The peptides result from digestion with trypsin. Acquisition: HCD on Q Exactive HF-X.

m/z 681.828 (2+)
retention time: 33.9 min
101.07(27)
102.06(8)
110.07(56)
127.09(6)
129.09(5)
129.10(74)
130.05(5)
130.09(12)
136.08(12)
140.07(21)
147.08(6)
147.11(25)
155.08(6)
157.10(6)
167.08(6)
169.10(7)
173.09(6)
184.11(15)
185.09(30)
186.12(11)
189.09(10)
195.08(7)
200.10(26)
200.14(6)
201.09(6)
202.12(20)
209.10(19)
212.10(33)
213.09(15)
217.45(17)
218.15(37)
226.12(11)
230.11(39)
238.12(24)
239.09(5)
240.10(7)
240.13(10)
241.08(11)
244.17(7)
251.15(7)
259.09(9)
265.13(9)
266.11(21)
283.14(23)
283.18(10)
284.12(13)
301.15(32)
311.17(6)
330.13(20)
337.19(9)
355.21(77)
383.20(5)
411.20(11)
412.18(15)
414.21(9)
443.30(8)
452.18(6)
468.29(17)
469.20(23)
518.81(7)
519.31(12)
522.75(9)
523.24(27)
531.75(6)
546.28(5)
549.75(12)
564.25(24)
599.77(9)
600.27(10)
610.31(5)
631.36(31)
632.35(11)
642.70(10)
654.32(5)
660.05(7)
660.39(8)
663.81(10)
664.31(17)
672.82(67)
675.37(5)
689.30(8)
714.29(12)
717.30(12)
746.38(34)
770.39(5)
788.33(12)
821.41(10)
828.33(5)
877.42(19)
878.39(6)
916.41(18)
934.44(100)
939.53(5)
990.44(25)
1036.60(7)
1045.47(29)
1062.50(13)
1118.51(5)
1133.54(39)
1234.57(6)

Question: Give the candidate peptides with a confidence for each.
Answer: QTAQGMDYLHAK (0.99)

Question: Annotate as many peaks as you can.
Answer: a(1) at 101.07; immonium H at 110.07; y(1)-H2O at 129.10; y(1)-NH3 at 130.09; immonium Y at 136.08; y(1) at 147.11; internal TA-H2O at 155.08; internal TA at 173.09; internal AQ at 200.10; y(2)-H2O at 200.14; a(2) at 202.12; internal HA at 209.10; b(2)-H2O at 212.10; b(2)-NH3 at 213.09; y(2) at 218.15; b(2) at 230.11; internal LH at 251.15; b(3)-H2O at 283.14; b(3)-NH3 at 284.12; b(3) at 301.15; y(3) at 355.21; b(4)-H2O at 411.20; b(4)-NH3 at 412.18; internal YLH at 414.21; y(4) at 468.29; b(5)-NH3 at 469.20; y(9)-H2O 2+ at 522.75; y(9)-NH3 2+ at 523.24; y(9) 2+ at 531.75; b(10)-H2O 2+ at 564.25; b(11)-H2O 2+ at 599.77; b(11)-NH3 2+ at 600.27; y(5) at 631.36; parent-H2O 2+ at 672.82; b(7)-H2O at 714.29; y(6) at 746.38; y(7) at 877.42; y(8) at 934.44; b(9)-H2O at 990.44; y(9)-NH3 at 1045.47; y(9) at 1062.50; y(10) at 1133.54

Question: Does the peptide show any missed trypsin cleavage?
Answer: None were missed.

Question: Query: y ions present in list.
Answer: y1, y2, y3, y4, y5, y6, y7, y8, y9 and y10.

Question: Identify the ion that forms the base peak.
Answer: The ion at m/z 934.44 is y(8), corresponding to the last 8 residues (GMDYLHAK), charge 1+.

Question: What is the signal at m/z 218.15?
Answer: Peak m/z 218.15 -> y(2): the last 2 residues (AK), charge 1+.